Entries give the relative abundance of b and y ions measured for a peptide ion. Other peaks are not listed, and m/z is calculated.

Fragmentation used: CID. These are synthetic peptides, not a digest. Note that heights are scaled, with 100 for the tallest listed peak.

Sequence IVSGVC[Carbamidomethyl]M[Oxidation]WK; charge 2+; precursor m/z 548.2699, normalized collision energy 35
883.38(100) "y7"
640.26(29) "y4"
213.16(26) "b2"
796.35(14) "y6"
456.28(11) "b5"
300.19(5) "b3"
739.33(5) "y5"
949.43(5) "b8"
357.21(4) "b4"
480.23(3) "y3"
982.45(3) "y8"
333.19(2) "y2"
763.35(2) "b7"
616.31(2) "b6"
370.17(1) "y5 2+"
442.19(1) "y7 2+"
398.68(1) "y6 2+"

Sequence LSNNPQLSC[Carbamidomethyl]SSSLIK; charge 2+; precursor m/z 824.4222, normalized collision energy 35
1219.64(100) "y11"
881.44(95) "y8"
794.41(36) "y7"
767.40(31) "b7"
994.52(30) "y9"
610.32(20) "y11 2+"
429.21(19) "b4"
1333.68(13) "y12"
634.38(12) "y6"
724.36(12) "y13 2+"
667.34(11) "y12 2+"
654.32(11) "b6"
1501.73(10) "b14"
1122.58(9) "y10"
460.31(7) "y4"
547.34(7) "y5"
526.26(6) "b5"
854.44(5) "b8"
1388.65(4) "b13"
1014.47(4) "b9"
1188.53(3) "b11"
315.17(3) "b3"
1101.50(3) "b10"
373.28(3) "y3"
1275.56(2) "b12"
260.20(2) "y2"
1447.72(1) "y13"
441.22(1) "y8 2+"

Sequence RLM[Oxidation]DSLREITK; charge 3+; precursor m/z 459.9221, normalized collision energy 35
423.76(100) "y7 2+"
366.69(61) "b6 2+"
616.33(58) "b10 2+"
532.25(44) "b4"
565.80(40) "b9 2+"
509.26(24) "b8 2+"
444.74(12) "b7 2+"
147.11(10) "y1"
361.24(6) "y3"
248.16(5) "y2"
732.37(4) "b6"
554.79(4) "y9 2+"
380.24(3) "y6 2+"
417.23(3) "b3"
619.29(2) "b5"
611.33(2) "y10 2+"
490.29(2) "y4"
310.15(2) "b5 2+"
646.39(2) "y5"
270.19(1) "b2"
481.27(1) "y8 2+"
209.12(1) "b3 2+"
323.70(1) "y5 2+"
181.13(1) "y3 2+"
759.47(1) "y6"
888.47(1) "b7"
961.53(1) "y8"
1108.57(1) "y9"

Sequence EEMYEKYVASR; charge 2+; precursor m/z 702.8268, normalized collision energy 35
573.78(100) "y9 2+"
595.32(62) "y5"
723.41(53) "y6"
852.46(44) "y7"
1015.52(34) "y8"
638.31(30) "y10 2+"
432.26(24) "y4"
333.19(17) "y3"
508.26(17) "y8 2+"
1146.56(11) "y9"
259.09(8) "b2"
682.24(7) "b5"
973.40(7) "b7"
390.13(7) "b3"
1072.47(7) "b8"
262.15(4) "y2"
553.20(3) "b4"
1143.50(3) "b9"
1230.53(2) "b10"
362.21(2) "y6 2+"
810.33(2) "b6"
426.73(1) "y7 2+"
298.16(1) "y5 2+"
572.26(1) "b9 2+"
405.67(1) "b6 2+"
536.74(1) "b8 2+"
487.20(1) "b7 2+"
1275.60(1) "y10"

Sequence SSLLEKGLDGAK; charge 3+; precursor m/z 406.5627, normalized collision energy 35
522.31(100) "y10 2+"
465.77(34) "y9 2+"
175.07(10) "b2"
503.28(9) "y5"
565.82(8) "y11 2+"
560.30(6) "y6"
147.11(6) "y1"
252.14(5) "y5 2+"
344.70(5) "y7 2+"
288.16(4) "b3"
390.20(4) "y4"
275.17(4) "y3"
401.24(2) "b4"
329.69(2) "b6 2+"
530.28(1) "b5"
500.77(1) "b10 2+"
280.66(1) "y6 2+"
536.29(1) "b11 2+"
195.60(1) "y4 2+"
409.22(1) "y8 2+"
658.38(1) "b6"
715.40(1) "b7"
688.40(1) "y7"
817.44(1) "y8"
218.15(1) "y2"
828.48(1) "b8"
930.53(1) "y9"
943.51(1) "b9"

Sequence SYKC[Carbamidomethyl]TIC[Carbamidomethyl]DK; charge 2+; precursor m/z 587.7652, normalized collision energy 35
462.72(100) "y7 2+"
796.33(95) "y6"
544.25(33) "y8 2+"
924.43(32) "y7"
422.17(30) "y3"
636.30(27) "y5"
1028.42(27) "b8"
539.23(22) "b4"
535.25(17) "y4"
753.36(14) "b6"
913.39(13) "b7"
514.71(12) "b8 2+"
262.14(8) "y2"
251.10(8) "b2"
457.20(6) "b7 2+"
379.20(5) "b3"
640.28(4) "b5"
1087.49(1) "y8"
377.18(1) "b6 2+"
320.64(1) "b5 2+"
270.12(1) "b4 2+"

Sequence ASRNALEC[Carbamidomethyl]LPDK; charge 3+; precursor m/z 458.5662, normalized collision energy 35
761.35(100) "y6"
632.31(69) "y5"
307.17(50) "b6 2+"
359.19(47) "y3"
371.70(29) "b7 2+"
613.34(27) "b6"
500.26(25) "b5"
381.18(20) "y6 2+"
472.28(19) "y4"
316.66(18) "y5 2+"
437.72(16) "y7 2+"
508.25(15) "b9 2+"
608.31(15) "y10 2+"
614.29(13) "b11 2+"
429.22(11) "b4"
742.38(9) "b7"
451.71(7) "b8 2+"
250.63(6) "b5 2+"
473.24(6) "y8 2+"
556.78(6) "b10 2+"
236.64(4) "y4 2+"
315.18(4) "b3"
262.14(4) "y2"
651.83(4) "y11 2+"
147.11(3) "y1"
874.43(2) "y7"
902.41(2) "b8"
530.26(1) "y9 2+"
159.08(1) "b2"
158.09(1) "b3 2+"
215.11(1) "b4 2+"
1015.50(1) "b9"
180.10(1) "y3 2+"
1112.55(1) "b10"

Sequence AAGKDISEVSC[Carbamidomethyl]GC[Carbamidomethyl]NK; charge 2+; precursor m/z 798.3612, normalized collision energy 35
1040.41(100) "y9"
725.27(81) "y6"
725.31(81) "b14 2+"
556.31(41) "b6"
1268.52(39) "y11"
727.32(34) "y13 2+"
871.45(34) "b9"
824.34(32) "y7"
1153.50(29) "y10"
953.38(23) "y8"
443.22(22) "b5"
698.81(20) "y12 2+"
762.84(19) "y14 2+"
772.38(18) "b8"
478.21(17) "y4"
638.24(15) "y5"
1118.51(13) "b11"
643.34(13) "b7"
958.48(10) "b10"
328.20(9) "b4"
1175.54(6) "b12"
1335.57(6) "b13"
1449.61(5) "b14"
421.19(4) "y3"
479.75(3) "b10 2+"
1453.64(2) "y13"
322.17(2) "b7 2+"
668.29(2) "b13 2+"
261.16(1) "y2"
412.67(1) "y7 2+"
1396.62(1) "y12"
477.19(1) "y8 2+"
436.23(1) "b9 2+"
588.27(1) "b12 2+"

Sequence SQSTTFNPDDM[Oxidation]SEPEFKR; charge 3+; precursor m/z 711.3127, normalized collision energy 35
958.92(100) "y16 2+"
915.40(31) "y15 2+"
814.36(17) "y13 2+"
864.88(14) "y14 2+"
740.82(8) "y12 2+"
683.80(8) "y11 2+"
676.38(5) "y5"
216.10(4) "b2"
303.13(2) "b3"
303.21(2) "y2"
577.76(2) "y9 2+"
652.29(1) "b6"
520.25(1) "y8 2+"
766.34(1) "b7"
338.69(1) "y5 2+"
579.32(1) "y4"
505.23(1) "b5"
450.28(1) "y3"
978.42(1) "b9"
635.27(1) "y10 2+"
404.18(1) "b4"
892.45(1) "y7"
403.21(1) "y6 2+"
1154.51(1) "y9"
979.41(1) "b17 2+"
1039.49(1) "y8"
805.42(1) "y6"
1093.44(1) "b10"
863.39(1) "b8"
1022.95(1) "y17 2+"
290.17(1) "y4 2+"
1456.55(1) "b13"
225.64(1) "y3 2+"
1366.59(1) "y11"
1240.48(1) "b11"

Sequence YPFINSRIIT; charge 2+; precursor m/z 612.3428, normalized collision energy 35
552.81(100) "b9 2+"
530.81(55) "y9 2+"
703.41(41) "y6"
496.27(38) "b8 2+"
963.56(29) "y8"
816.49(22) "y7"
991.54(20) "b8"
589.37(18) "y5"
233.15(15) "y2"
408.19(12) "b3"
482.28(12) "y8 2+"
261.12(10) "b2"
521.28(10) "b4"
439.73(7) "b7 2+"
1104.62(4) "b9"
408.75(4) "y7 2+"
878.45(4) "b7"
1060.61(4) "y9"
502.33(4) "y4"
635.32(2) "b5"
352.21(1) "y6 2+"
722.35(1) "b6"
346.23(1) "y3"
295.19(1) "y5 2+"

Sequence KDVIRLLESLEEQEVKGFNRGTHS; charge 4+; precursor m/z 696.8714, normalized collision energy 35
848.13(100) "b22 3+"
687.34(52) "y18 3+"
875.41(43) "y8"
809.38(42) "y14 2+"
909.44(42) "y16 2+"
680.34(31) "y12 2+"
551.79(28) "y10 2+"
814.76(28) "y21 3+"
841.95(26) "b14 2+"
606.63(23) "y16 3+"
744.86(20) "y13 2+"
584.36(20) "b10 2+"
865.93(20) "y15 2+"
891.49(20) "b15 2+"
616.31(19) "y11 2+"
648.88(14) "b11 2+"
777.43(14) "b13 2+"
612.38(13) "b5"
973.96(13) "y17 2+"
656.37(13) "b17 3+"
502.26(13) "y9 2+"
818.39(11) "y7"
1003.51(11) "y9"
649.64(10) "y17 3+"
713.40(10) "b12 2+"
438.21(9) "y8 2+"
838.55(9) "b7"
539.93(8) "y14 3+"
484.30(8) "b8 2+"
557.28(7) "y5"
893.81(7) "b23 3+"
527.82(7) "b9 2+"
475.94(6) "b12 3+"
243.11(6) "y2"
967.59(6) "b8"
1102.58(6) "y10"
411.21(6) "y11 3+"
1054.63(5) "b9"
496.91(5) "y13 3+"
725.47(5) "b6"
795.44(5) "b20 3+"
518.62(5) "b13 3+"
453.90(5) "y12 3+"
743.40(4) "b19 3+"
456.28(3) "b4"
577.62(3) "y15 3+"
352.21(3) "b9 3+"
419.78(3) "b7 2+"
1030.51(3) "y18 2+"
344.16(2) "y3"
705.39(2) "b18 3+"
363.24(2) "b6 2+"
1425.79(2) "b12"
401.18(2) "y4"
306.70(2) "b5 2+"
279.14(2) "y5 2+"
244.13(2) "b2"
323.20(2) "b8 3+"
1296.75(2) "b11"
280.19(2) "b7 3+"
292.48(1) "y8 3+"
242.49(1) "b6 3+"
1114.60(1) "b19 2+"
343.20(1) "b3"
1167.71(1) "b10"
389.91(1) "b10 3+"
336.16(1) "y6 2+"
432.92(1) "b11 3+"
1192.65(1) "b20 2+"
1231.62(1) "y11"
1057.58(1) "b18 2+"
204.80(1) "b5 3+"
335.17(1) "y9 3+"
1221.64(1) "y21 2+"
273.47(1) "y7 3+"
368.20(1) "y10 3+"
201.09(1) "y4 2+"
1359.68(1) "y12"
1328.69(1) "y23 2+"